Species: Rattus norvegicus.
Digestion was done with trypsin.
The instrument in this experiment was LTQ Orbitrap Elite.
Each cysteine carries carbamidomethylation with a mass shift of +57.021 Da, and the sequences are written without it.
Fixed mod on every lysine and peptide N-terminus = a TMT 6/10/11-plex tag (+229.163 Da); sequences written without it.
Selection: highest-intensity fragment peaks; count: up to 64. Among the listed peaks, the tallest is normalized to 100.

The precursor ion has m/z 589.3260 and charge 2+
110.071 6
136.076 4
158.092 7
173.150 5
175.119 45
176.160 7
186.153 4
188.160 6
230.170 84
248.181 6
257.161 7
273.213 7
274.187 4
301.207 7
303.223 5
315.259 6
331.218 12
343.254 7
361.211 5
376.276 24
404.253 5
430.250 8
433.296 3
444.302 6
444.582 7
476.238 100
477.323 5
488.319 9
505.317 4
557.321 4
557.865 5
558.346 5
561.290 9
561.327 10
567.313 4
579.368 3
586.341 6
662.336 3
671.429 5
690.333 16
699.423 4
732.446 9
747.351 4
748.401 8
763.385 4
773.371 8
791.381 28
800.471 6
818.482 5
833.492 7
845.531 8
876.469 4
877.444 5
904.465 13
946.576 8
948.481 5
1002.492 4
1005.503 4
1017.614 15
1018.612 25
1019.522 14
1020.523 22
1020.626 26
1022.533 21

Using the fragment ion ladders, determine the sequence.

Since the precursor at m/z 589.3260 has charge 2+, its neutral mass is 1176.637 Da.

y series, reading in from the C-terminus, initial value water plus a proton (19.018):
y1 175.119: +156.101 = R
y2 274.187: +99.068 = V
y4 488.319: +214.132 = a gap, perhaps L/I + T
y6 748.401: +260.082 = a gap, perhaps E + M
y7 877.444: +129.043 = E
Gap between the last y ion and the whole peptide (MH+): 300.20 = A with the terminal +229.16

The b series is read from the N-terminus and starts from a proton (1.007):
b1 301.207: +300.200 = A with the terminal +229.16
b2 430.250: +129.043 = E
b3 561.290: +131.040 = M
b4 690.333: +129.043 = E
b5 791.381: +101.048 = T
b6 904.465: +113.084 = L/I
The whole peptide (MH+ - H2O) lies 255.17 above the last b ion, matching a gap, perhaps R + V

The peptide comes out as AEMETLVR, calculated mass 1176.638 Da. The steps do not tell L from I, so the letters chosen there are not shown by the ladders.

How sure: 99%
Ions assigned:
intact tag 230.170
y1 175.119
b5 791.381
b4 690.333
b6 904.465
y4 488.319
b3 561.290
b2 430.250
y6 748.401
b5-H2O 773.371
b1 301.207
y2-NH3 257.161
y1-NH3 158.092
a1 273.213
y7 877.444
a6 876.469
y2 274.187
a5 763.385
a4 662.336